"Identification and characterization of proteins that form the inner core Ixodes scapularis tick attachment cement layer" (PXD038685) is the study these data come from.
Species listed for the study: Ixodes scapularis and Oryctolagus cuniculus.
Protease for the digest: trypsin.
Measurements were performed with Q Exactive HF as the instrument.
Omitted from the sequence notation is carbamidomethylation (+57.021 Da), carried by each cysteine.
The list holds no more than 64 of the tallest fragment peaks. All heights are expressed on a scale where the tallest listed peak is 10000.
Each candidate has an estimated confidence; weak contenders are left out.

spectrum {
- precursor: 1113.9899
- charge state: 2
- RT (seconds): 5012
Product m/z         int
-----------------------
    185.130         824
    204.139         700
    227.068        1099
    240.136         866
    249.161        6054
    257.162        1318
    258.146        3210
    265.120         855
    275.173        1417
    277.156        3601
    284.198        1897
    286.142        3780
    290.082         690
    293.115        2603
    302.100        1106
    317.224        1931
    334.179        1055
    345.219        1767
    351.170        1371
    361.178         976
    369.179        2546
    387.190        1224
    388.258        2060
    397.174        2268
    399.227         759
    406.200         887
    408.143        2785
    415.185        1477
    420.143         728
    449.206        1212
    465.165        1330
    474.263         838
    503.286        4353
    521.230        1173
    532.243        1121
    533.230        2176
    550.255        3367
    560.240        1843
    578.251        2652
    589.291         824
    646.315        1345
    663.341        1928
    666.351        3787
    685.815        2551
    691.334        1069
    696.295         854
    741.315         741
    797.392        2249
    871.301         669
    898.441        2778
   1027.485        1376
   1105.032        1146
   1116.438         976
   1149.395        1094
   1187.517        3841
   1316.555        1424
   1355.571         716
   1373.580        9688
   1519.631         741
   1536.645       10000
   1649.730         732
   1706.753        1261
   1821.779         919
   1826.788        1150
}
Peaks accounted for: 249.16 is a2 | 257.16 is y2-H2O | 258.15 is y2-NH3 | 265.12 is internal YE-CO | 275.17 is y2 | 277.16 is b2 | 286.14 is internal DGI | 290.08 is internal EC | 293.12 is internal YE | 302.10 is internal EDG | 334.18 is internal GIY | 388.26 is y3 | 406.20 is b3 | 408.14 is internal YED | 415.19 is internal EDGI | 449.21 is internal DGIY | 465.17 is internal YEDG | 503.29 is y4 | 521.23 is b4 | 550.26 is a5 | 560.24 is b5-H2O | 578.25 is b5 | 663.34 is a6 | 666.35 is y5 | 691.33 is b6 | 797.39 is y6 | 898.44 is y7 | 1027.49 is y8 | 1187.52 is y9 | 1316.56 is y10 | 1355.57 is y11-H2O | 1373.58 is y11 | 1519.63 is y12-NH3 | 1536.65 is y12 | 1649.73 is y13 | 1706.75 is y14 | 1821.78 is y15
Leading candidate: IYEDGIYGECETMYDIQK - very high
PTMs: only the fixed ones | Molecular formula: C97H143N21O35S2 | Monoisotopic mass: 2225.9497 Da | Backbone bonds with an ion: 15 of 17 | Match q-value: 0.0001 | Protein match: Putative vitellogenin-1 (A0A4D5RGV6) | Position in protein: 176-193 | Protein's organism: Ixodes scapularis | Observed mass: 2225.965 Da